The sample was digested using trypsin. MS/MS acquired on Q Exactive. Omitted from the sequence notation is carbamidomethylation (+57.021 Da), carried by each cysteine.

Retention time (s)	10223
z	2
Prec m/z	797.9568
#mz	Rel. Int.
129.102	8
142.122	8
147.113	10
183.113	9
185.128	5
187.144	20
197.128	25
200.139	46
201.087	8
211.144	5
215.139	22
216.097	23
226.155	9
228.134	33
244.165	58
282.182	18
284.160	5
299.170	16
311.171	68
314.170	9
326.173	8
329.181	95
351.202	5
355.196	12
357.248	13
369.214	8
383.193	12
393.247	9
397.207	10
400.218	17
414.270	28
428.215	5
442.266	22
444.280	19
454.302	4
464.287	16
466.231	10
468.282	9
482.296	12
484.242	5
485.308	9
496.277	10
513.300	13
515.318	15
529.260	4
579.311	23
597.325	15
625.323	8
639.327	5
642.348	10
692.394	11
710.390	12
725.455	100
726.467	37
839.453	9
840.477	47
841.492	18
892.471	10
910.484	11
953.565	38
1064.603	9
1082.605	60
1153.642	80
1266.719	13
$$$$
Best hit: LTNLAEIDPLASLPK
Assignment confidence: confident, 99%
PTMs: none
Mass error: +0.8 ppm
Matched intensity: 81%
Bond coverage: 12 of 14
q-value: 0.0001
Precursor neutral mass: 1593.899 Da
Peak assignments: 725.455 -> y7, 329.181 -> b3, 1153.642 -> y11, 311.171 -> b3-H2O, 1082.605 -> y10, 244.165 -> y2, 840.477 -> y8, 200.139 -> int. NL-CO, 953.565 -> y9, 228.134 -> int. NL, 414.270 -> a4, 197.128 -> b2-H2O, 216.097 -> int. TN, 442.266 -> b4, 215.139 -> b2, 187.144 -> a2, 444.280 -> y4, 282.182 -> int. PLA, 400.218 -> int. TNLA, 299.170 -> int. NLA, 515.318 -> y5, 513.300 -> b5, 357.248 -> y3, 1266.719 -> y12, 482.296 -> int. PLASL, 496.277 -> b5-NH3, 147.113 -> y1, 397.207 -> int. DPLA, 642.348 -> b6, 226.155 -> y2-H2O, 1064.603 -> y10-H2O, 468.282 -> y9-H2O 2+, 314.170 -> int. LAE, 485.308 -> a5, 369.214 -> int. PLAS, 201.087 -> int. AE, 625.323 -> b6-NH3, 129.102 -> y1-H2O, 326.173 -> int. IDP, 185.128 -> int. LA, 211.144 -> int. PL, 428.215 -> int. NLAE